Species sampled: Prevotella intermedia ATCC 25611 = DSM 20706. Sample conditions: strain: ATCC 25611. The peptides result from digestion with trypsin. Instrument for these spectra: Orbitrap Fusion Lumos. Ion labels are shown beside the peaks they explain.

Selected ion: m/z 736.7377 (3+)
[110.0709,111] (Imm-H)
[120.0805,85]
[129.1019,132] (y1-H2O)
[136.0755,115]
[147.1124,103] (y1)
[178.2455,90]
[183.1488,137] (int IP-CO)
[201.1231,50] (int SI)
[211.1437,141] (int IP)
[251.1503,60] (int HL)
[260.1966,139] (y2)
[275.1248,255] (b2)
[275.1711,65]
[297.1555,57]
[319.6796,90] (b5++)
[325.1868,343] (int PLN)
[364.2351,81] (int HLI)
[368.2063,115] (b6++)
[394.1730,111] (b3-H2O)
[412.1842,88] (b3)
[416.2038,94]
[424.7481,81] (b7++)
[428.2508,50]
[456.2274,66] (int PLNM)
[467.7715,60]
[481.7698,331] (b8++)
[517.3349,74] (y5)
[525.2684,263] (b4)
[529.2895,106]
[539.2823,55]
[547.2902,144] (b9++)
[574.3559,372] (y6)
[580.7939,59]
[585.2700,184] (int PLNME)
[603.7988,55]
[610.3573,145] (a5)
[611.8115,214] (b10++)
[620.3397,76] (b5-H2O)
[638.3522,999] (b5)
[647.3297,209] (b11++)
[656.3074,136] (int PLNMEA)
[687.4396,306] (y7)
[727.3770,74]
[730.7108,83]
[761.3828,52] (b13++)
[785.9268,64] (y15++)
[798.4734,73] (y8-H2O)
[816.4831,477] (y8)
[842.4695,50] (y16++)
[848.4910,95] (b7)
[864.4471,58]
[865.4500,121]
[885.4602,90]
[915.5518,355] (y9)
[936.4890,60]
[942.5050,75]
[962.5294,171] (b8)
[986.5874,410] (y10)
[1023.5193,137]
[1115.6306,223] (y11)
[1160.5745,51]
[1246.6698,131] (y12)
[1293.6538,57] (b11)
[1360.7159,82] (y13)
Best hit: HHHLIPLNMEAVEIGGSIIK - confident, 99%
Chemical formula: C99H162N28O27S
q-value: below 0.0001
Neutral mass: 2207.191 Da